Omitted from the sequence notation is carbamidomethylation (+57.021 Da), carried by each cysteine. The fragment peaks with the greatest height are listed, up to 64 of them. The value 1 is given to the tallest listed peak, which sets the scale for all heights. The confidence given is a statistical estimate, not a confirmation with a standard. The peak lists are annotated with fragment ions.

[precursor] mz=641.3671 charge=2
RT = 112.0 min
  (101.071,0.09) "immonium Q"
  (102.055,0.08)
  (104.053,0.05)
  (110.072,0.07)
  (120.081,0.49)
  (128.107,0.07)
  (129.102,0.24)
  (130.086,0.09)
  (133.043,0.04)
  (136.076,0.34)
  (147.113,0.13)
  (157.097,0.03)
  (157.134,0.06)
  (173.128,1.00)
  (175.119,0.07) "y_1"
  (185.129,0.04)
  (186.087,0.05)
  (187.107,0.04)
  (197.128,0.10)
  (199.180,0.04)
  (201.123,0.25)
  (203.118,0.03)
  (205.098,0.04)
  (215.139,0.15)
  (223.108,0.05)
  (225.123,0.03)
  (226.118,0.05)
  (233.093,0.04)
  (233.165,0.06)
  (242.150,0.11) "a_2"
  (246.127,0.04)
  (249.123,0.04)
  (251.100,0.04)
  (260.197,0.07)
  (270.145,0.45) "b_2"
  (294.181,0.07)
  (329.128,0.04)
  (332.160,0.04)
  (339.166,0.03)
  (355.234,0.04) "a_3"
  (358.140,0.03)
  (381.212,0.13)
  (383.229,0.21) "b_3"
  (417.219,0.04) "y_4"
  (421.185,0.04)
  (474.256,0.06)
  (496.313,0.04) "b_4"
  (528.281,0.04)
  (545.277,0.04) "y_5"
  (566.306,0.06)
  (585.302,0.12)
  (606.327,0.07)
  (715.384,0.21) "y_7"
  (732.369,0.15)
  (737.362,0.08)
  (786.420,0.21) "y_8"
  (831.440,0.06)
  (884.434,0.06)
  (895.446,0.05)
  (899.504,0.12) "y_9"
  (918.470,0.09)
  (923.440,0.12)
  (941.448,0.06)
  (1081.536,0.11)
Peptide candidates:
1) [+27.9949]-QLLLAGLQNAGR: 90%
Modified residues: formylation on the N-terminus; Molecular formula: C55H96N18O17; Theoretical neutral mass: 1280.7201 Da; Bonds covered: 7 of 11; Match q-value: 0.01; Neutral mass: 1280.720 Da; Stretches of unproven order: Q1-L2, G6-L7, N9-G11

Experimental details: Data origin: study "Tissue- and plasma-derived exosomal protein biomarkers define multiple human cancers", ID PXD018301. The study's record names Homo sapiens and Mus musculus. The study profiles the proteome of exosomes and exomeres from cancer cell lines, tissue explants, plasma and other bodily fluids to find pan-exosome markers and cancer-specific exosomal protein biomarkers. Sample conditions: strain: Pan02 (pancreatic cancer cell line); material: exosomes from cell culture supernatant; extract: sequential ultracentrifugation, tryptic digest. Peptides were produced with trypsin as the protease. Ion dissociation was performed by HCD.